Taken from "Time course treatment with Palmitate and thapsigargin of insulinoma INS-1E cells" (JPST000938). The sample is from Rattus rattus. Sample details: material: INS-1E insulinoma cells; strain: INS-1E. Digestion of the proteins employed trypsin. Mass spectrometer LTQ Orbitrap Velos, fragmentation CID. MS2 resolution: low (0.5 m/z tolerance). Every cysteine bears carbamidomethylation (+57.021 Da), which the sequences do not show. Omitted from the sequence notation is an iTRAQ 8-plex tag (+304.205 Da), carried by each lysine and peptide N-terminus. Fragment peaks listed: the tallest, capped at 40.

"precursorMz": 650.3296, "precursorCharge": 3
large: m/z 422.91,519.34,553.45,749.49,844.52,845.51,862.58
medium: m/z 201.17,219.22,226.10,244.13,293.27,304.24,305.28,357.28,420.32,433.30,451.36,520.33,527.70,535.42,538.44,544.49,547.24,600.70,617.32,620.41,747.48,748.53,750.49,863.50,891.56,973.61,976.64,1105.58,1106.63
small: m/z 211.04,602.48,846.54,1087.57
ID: N(deam)VTELNEPLSNEER
Posterior probability: 0.98
Close rivals: none in contention
Modified residues: deamidation on N1
Elemental formula: C74[13C]7H133N22[15N]O32
Calculated monoisotopic mass: 1947.9692 Da
Mass error: -1.2 ppm
Bond coverage: 11 of 13
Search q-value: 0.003
Source protein: 14-3-3 protein gamma (Ywhag, P61983)
Position in protein: 29-42
Precursor neutral mass: 1947.967 Da
Order not fixed by the main ion series: L9-S10, E13-R14
Peak identities:
m/z 844.52: y7+
m/z 553.45: b7++
m/z 749.49: b4+
m/z 422.91: y7++
m/z 845.51: y7+ 13C
m/z 862.58: b5+
m/z 519.34: b2+
m/z 547.24: y4+
m/z 1105.58: b7+
m/z 304.24: y2+
m/z 747.48: y6+
m/z 750.49: b4+ 13C
m/z 1106.63: b7+ 13C
m/z 420.32: b1+
m/z 544.49: y9++ or b7-H2O++
m/z 433.30: y3+
m/z 863.50: b5+ 13C
m/z 620.41: b3+
m/z 535.42: y9-H2O++
m/z 600.70: y10++
m/z 748.53: y6+ 13C
m/z 520.33: b2+ 13C
m/z 976.64: b6+
m/z 617.32: y5-NH3+
m/z 973.61: y8+
m/z 211.04: b1++
m/z 1087.57: y9+